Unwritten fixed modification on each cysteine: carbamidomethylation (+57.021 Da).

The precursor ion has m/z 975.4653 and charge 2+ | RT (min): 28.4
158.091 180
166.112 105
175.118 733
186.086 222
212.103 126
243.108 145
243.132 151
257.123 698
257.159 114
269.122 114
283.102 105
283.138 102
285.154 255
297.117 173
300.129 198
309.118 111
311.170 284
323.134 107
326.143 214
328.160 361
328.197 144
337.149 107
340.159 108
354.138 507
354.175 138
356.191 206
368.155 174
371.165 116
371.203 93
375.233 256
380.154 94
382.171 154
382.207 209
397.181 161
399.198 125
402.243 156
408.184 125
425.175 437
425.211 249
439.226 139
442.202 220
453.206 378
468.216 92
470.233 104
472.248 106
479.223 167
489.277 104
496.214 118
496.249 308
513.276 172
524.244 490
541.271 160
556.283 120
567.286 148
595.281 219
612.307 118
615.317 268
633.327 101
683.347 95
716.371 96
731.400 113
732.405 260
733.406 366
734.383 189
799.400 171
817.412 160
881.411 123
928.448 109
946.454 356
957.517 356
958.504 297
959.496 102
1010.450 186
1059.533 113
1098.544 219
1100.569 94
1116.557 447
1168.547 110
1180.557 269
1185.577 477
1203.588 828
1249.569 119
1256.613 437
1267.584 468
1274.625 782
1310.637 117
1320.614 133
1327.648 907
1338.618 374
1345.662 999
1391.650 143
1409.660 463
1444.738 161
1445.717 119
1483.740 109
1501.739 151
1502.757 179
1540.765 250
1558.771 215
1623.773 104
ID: AANAGGVAASGLEM(diox)TQNSIR
Posterior probability: 0.90
Modified residues: dioxidation on M14 | Chemical formula: C77H132N26O31S | Error: -5.7 ppm | Backbone bonds with an ion: 12 of 19 | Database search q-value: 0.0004 | From protein: Glutamate dehydrogenase (Fjoh_0708, A5FM33) | Observed mass: 1948.916 Da | Stretches of unproven order: A1-N3, G11-L12, M14-Q16, S18-I19
Peak annotations: 175.118 y1, 257.123 b3, 524.244 b7-17, 1267.584 y11, 1409.660 y13, 425.175 b6-17, 1338.618 y12, 328.160 b4, 1180.557 y10, 375.233 y3, 285.154 internal AGGV, 186.086 internal AGG, 442.202 b6, 595.281 b8-17, 300.129 internal NAGG, 1010.450 y8, 158.091 y1-17, 368.155 b5-17, 513.276 a7, 541.271 b7, 243.108 internal NAG, 1391.650 y13-18, 1320.614 y12-18, 881.411 y7, 1249.569 y11-18, 612.307 b8, 472.248 y4-17, 489.277 y4, 683.347 b9

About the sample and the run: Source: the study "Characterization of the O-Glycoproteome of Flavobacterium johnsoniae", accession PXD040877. Derived from Flavobacterium johnsoniae UW101. Sample details: strain: UW101; material: soluble fraction; extract: SDS-PAGE gel bands, trypsin digest. The sample was digested using trypsin. Recorded on Orbitrap Fusion Lumos.